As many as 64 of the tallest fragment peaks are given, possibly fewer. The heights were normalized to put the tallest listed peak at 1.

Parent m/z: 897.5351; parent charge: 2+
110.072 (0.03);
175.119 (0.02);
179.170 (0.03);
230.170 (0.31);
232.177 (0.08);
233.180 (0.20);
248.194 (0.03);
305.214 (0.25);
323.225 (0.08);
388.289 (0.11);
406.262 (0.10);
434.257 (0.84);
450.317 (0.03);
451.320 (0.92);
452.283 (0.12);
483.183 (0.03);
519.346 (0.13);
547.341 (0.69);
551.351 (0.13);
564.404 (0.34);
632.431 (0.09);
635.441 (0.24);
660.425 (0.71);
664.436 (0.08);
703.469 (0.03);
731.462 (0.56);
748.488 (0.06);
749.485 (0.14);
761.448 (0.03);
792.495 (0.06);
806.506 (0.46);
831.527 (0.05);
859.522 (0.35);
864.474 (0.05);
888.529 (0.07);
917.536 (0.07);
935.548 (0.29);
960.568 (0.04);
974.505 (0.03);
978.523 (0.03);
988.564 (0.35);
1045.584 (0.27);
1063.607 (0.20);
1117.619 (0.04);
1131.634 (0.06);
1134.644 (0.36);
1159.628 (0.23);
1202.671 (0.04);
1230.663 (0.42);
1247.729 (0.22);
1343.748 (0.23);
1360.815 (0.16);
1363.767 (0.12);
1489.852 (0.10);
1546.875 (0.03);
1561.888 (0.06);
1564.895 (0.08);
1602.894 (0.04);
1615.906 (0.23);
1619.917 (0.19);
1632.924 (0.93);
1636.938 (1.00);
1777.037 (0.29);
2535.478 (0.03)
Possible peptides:
1. [+304.2071]-EILAQEGNALK[+304.2071], 0.99
Elemental formula: C67[13C]14H138N16[15N]4O24
Precursor mass error: +0.7 ppm
Bonds covered: 10 of 10
From protein: CAP-Gly domain-containing linker protein 1 isoform X1 (CLIP1, A0A9F5INY3)
Location: 1116-1126
Precursor neutral mass: 1793.056 Da
Residues the ladder does not order: none
Fragment annotation: 451.320 -> y1, 564.404 -> y2, 635.441 -> y3, 749.485 -> y4, 806.506 -> y5, 935.548 -> y6, 1063.607 -> y7, 1134.644 -> y8, 1247.729 -> y9, 1360.815 -> y10, 434.257 -> b1, 547.341 -> b2, 660.425 -> b3, 731.462 -> b4, 859.522 -> b5, 988.564 -> b6, 1045.584 -> b7, 1159.628 -> b8, 1230.663 -> b9, 1343.748 -> b10, 917.536 -> y6-H2O, 1117.619 -> y8-NH3, 406.262 -> a1, 519.346 -> a2, 632.431 -> a3, 703.469 -> a4, 831.527 -> a5, 960.568 -> a6, 1131.634 -> a8, 1202.671 -> a9, 888.529 -> precursor-H2O^2, 305.214 -> cleaved tag

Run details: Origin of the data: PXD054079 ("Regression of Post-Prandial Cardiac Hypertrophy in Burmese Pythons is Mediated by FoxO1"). This one is from Python bivittatus. Peptides were generated by digestion with trypsin. The experiment used Q Exactive HF-X as its mass spectrometer. Charge deconvolution was applied to those fragments whose charge was readable.